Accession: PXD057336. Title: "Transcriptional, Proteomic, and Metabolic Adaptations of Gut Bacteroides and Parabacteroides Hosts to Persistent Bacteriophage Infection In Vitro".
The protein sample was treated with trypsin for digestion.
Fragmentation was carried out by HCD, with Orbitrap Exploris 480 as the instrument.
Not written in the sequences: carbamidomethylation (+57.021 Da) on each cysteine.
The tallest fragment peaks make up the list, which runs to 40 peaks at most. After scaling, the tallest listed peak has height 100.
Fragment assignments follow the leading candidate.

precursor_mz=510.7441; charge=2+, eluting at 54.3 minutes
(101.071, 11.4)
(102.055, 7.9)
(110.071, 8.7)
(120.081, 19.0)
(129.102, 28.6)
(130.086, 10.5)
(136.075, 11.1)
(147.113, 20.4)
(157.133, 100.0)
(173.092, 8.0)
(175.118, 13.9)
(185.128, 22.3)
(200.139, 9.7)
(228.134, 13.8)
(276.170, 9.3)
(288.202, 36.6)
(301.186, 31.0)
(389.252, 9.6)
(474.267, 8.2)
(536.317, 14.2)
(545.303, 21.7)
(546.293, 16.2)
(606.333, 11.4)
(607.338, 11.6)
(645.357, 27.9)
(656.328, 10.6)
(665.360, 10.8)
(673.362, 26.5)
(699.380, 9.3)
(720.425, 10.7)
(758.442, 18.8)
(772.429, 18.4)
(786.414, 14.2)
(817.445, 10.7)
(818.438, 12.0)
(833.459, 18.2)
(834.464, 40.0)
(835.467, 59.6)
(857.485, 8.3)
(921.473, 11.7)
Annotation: 120.081 -> Imm-F, 136.075 -> Imm-Y, 175.118 -> y1, 276.170 -> y2, 389.252 -> y3, 536.317 -> y4, 699.380 -> y5, 786.414 -> y6
Best match: M(+15.99)SSYFLTR - 0.90
PTMs: oxidation on M1 | Molecular formula: C45H69N11O14S | Monoisotopic mass: 1019.4746 Da | Intensity explained: 13% | Bonds covered: 6 of 7 | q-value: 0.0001 | Neutral mass: 1019.474 Da | Residues whose order the peaks leave open: M1-S2
Apparently also in the isolation window: KTSTQVLVQAADLR, charge 3, m/z 510.63; its peaks: 288.202 -> y2, 474.267 -> y4, 545.303 -> y5, 645.357 -> b6, 673.362 -> y6, 758.442 -> b7, 772.429 -> y7